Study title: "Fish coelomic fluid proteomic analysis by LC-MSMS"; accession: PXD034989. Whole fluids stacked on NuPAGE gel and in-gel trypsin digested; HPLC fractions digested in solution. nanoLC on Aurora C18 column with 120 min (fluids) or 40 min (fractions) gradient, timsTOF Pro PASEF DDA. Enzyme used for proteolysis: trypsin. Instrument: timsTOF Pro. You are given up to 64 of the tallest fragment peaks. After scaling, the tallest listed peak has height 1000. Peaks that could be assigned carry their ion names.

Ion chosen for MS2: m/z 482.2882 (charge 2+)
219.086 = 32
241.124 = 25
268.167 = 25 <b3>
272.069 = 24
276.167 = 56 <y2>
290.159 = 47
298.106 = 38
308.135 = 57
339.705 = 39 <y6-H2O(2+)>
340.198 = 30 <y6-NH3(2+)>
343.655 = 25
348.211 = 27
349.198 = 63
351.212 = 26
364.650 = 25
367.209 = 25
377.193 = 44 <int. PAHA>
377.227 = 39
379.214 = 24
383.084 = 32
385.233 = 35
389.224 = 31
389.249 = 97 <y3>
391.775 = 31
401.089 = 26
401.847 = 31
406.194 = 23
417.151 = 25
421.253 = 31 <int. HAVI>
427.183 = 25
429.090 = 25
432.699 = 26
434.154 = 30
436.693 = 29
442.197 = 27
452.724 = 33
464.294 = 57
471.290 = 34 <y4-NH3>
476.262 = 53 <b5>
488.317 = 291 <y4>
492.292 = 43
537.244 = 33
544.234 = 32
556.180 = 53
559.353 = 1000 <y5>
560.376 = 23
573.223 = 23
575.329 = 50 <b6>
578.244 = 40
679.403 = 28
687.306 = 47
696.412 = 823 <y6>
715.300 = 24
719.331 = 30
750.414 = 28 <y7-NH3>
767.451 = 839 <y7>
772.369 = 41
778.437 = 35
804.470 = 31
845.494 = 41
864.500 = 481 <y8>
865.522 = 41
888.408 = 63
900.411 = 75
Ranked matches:
* VPAHAVITR [near certain]
Formula: C43H74N14O11 | Theoretical neutral mass: 962.5661 Da | Error: -4.5 ppm | Matched intensity: 70% | Cleavages seen: 7 of 8 | Observed mass: 962.562 Da | Residues the ladder does not order: T8-R9